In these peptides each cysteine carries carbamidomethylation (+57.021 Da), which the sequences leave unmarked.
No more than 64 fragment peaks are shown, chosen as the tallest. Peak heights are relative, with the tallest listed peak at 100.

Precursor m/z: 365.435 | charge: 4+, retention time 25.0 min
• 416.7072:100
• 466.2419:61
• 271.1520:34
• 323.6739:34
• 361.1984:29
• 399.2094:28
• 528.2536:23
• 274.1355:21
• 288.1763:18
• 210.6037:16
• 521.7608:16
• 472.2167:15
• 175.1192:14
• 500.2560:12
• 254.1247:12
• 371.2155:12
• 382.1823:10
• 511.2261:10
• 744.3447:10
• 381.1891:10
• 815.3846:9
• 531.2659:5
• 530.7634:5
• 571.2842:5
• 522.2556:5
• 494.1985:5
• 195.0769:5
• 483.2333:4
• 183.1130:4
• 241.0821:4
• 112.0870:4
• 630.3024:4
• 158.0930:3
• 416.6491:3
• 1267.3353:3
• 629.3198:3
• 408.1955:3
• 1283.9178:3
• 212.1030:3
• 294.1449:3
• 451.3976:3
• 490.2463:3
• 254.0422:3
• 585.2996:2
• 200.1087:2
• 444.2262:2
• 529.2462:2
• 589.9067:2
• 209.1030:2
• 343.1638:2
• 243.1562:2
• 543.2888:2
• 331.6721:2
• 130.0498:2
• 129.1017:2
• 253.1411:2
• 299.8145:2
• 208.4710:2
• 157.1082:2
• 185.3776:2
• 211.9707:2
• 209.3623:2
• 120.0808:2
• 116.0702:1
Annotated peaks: 112.0870 (immonium R-NH3); 157.1082 (y1-H2O); 158.0930 (y1-NH3); 175.1192 (y1); 200.1087 (b3^2+); 243.1562 (a2); 253.1411 (b2-H2O); 254.1247 (b2-NH3); 271.1520 (b2); 323.6739 (y4^2+); 361.1984 (y2); 371.2155 (a3); 381.1891 (y5^2+); 382.1823 (b3-NH3); 399.2094 (b3); 408.1955 (y6-NH3^2+); 416.7072 (y6^2+); 466.2419 (y7^2+); 472.2167 (int. ADRE); 490.2463 (y3); 500.2560 (a4); 511.2261 (b4-NH3); 521.7608 (y8-H2O^2+); 528.2536 (b4); 530.7634 (y8^2+); 531.2659 (y8^2+ M+1); 629.3198 (y4-NH3); 744.3447 (y5-NH3); 815.3846 (y6-NH3)
Best match: RNQEVADREWR
Posterior probability: 99%
Modifications: none
Molecular formula: C60H95N23O20
Calculated mass: 1457.7124 Da
Explained intensity: 76%
Protein's organism: Homo sapiens
Stretches of unproven order: R1-N2

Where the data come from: Sample organism: Homo sapiens. Digestion of the proteins employed trypsin. The method of fragmentation was HCD.